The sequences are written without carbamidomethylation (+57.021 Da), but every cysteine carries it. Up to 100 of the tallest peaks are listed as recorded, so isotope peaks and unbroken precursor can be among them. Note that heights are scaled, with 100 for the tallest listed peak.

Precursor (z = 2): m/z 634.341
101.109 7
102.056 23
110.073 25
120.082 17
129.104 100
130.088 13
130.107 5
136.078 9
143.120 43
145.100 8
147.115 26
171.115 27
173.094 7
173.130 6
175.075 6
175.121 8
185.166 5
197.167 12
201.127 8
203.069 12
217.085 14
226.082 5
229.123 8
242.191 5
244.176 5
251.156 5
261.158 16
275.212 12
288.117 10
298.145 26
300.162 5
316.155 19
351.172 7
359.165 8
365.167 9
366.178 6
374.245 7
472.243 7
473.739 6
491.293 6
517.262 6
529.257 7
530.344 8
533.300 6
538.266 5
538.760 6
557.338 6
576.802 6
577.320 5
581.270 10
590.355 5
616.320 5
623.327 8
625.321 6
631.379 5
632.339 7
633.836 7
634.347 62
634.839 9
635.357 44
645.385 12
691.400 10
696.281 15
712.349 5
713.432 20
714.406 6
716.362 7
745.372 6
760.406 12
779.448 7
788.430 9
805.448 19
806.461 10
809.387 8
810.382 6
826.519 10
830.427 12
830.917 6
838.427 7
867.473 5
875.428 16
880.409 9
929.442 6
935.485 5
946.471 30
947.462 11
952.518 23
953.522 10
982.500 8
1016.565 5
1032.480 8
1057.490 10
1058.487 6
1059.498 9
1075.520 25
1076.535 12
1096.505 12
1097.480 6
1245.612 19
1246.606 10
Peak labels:
101.109,K immonium
120.082,F immonium
129.104,y1-H2O
130.088,y1-NH3
130.107,y1-H2O M+1
147.115,y1
175.075,a2
203.069,b2
275.212,y2
298.145,b3-H2O
316.155,b3
491.293,y4
533.300,y9^2+
590.355,y5
625.321,precursor-H2O^2+
691.400,y6
788.430,y7-NH3
805.448,y7
935.485,y8-NH3
952.518,y8
953.522,y8 M+1
ID: DSLFNTVTDKK
Confidence: almost certain, 99%
PTMs: none | Theoretical neutral mass: 1266.6456 Da | Explained intensity: 28% | Backbone bonds with an ion: 8 of 10 | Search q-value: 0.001 | Protein: UDP-glucose 6-dehydrogenase (UGDH, O60701) | Position in protein: 320-330 | Species: Homo sapiens | Observed mass: 1266.667 Da | Order taken from the database: D1-S2, T8-D9

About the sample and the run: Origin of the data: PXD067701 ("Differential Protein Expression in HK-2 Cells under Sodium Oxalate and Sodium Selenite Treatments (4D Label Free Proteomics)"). This sample is of Homo sapiens origin. Recorded for this sample: strain: HK-2; material: cells; treatment: sodium oxalate. Protein digestion was performed with trypsin. Data were collected with HCD fragmentation on Q Exactive.